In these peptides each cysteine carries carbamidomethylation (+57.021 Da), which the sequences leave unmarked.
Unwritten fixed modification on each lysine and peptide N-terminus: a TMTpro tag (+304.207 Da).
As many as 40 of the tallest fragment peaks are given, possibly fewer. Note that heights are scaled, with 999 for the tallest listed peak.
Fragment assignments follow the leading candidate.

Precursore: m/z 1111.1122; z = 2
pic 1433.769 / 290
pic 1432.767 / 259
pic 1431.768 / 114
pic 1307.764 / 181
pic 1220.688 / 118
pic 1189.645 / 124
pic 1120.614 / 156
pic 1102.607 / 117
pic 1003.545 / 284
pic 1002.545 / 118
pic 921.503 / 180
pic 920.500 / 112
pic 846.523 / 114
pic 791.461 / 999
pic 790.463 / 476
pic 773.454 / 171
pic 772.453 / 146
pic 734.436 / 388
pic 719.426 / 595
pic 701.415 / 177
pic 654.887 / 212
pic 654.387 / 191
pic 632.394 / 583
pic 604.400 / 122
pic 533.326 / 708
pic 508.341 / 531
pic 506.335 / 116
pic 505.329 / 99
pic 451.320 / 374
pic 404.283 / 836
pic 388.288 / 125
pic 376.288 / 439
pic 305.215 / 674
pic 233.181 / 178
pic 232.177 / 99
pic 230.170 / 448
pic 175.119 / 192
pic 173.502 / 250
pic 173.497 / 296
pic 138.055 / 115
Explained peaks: 305.215: cleaved tag, 376.288: a1+, 404.283: b1+, 451.320: y1+, 505.329: a2+, 508.341: y2+, 533.326: b2+, 604.400: a3+, 632.394: b3+, 701.415: b4-H2O+, 719.426: b4+, 734.436: y4+, 772.453: b5-H2O+, 773.454: y5-H2O+, 790.463: b5+, 791.461: y5+, 920.500: y6+, 1002.545: b7+, 1102.607: precursor-NH3++, 1120.614: y8+, 1431.768: y11+
Candidate: VEVSAPDVSIEGPEGK
Conf.: 0.99
Share of listed intensity explained: 68%
Bonds covered: 12 of 15
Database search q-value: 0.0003
Protein match: AHNAK nucleoprotein (Ahnak, A0ABK0LFP9)
Residues: 815-830
Species: Rattus norvegicus
Order not shown by the fragments: P6-D7, S9-I10, P13-E14

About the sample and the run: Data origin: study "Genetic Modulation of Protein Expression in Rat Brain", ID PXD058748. Sample species: Rattus norvegicus. Sample details: material: whole brain. The protein sample was treated with trypsin for digestion. Note that the data were acquired on Orbitrap Fusion with HCD fragmentation.